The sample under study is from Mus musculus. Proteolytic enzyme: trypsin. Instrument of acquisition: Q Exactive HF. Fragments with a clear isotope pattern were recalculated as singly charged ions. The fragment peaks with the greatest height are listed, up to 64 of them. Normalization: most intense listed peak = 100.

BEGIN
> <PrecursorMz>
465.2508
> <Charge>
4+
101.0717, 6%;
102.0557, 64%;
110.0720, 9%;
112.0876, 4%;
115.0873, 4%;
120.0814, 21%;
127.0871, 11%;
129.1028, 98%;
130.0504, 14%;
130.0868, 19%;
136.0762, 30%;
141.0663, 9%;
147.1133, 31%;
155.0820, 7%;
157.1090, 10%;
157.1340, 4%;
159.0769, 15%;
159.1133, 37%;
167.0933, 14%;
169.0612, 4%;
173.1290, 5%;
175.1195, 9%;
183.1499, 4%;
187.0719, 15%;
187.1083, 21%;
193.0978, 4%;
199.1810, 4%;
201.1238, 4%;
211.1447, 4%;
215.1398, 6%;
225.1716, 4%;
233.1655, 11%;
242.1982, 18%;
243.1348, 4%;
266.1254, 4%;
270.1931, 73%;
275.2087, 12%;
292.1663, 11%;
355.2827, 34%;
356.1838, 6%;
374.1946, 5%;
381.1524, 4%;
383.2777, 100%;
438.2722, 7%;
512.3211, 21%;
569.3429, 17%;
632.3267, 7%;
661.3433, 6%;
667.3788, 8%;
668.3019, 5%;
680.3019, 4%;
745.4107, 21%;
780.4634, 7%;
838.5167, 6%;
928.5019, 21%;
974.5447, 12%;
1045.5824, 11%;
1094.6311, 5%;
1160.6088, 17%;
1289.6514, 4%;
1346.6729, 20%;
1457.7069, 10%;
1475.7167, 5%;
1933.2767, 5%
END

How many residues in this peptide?
The peptide has 15 residues.

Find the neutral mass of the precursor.
It comes to 1856.974 Da, via (m/z − 1.00728) × 4.

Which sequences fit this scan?
RLLEGEDAH(cam)LTQYKK
P(correct): 90%
Not ruled out: nothing close

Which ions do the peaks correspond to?
101.0717 Imm-Q
102.0557 Imm-E
110.0720 Imm-H
112.0876 Imm-R-NH3
127.0871 b2-NH3++
129.1028 y1-H2O+
130.0868 y1-NH3+
136.0762 Imm-Y
147.1133 y1+
159.0769 int EG-CO
169.0612 int EG-H2O
187.0719 int EG
215.1398 int LT
242.1982 a2+
243.1348 int LE
266.1254 int AH(cam)
270.1931 b2+
275.2087 y2+
292.1663 int YK
355.2827 a3+
381.1524 int DAH(cam)
383.2777 b3+
438.2722 y3+
512.3211 b4+
569.3429 b5+
667.3788 y5+
780.4634 y6+
974.5447 y7+
1045.5824 y8+
1160.6088 y9+
1289.6514 y10+
1346.6729 y11+
1457.7069 y12-H2O+
1475.7167 y12+

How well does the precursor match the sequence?
Since the calculated m/z is 465.2509, the error works out to -0.2 ppm.

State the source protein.
Keratin, type I cytoskeletal 17 (KRT17, Q04695, Homo sapiens), residues 386 to 400.

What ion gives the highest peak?
m/z 383.2777 is due to b3+, that is, the first 3 residues (RLL), charge 1+.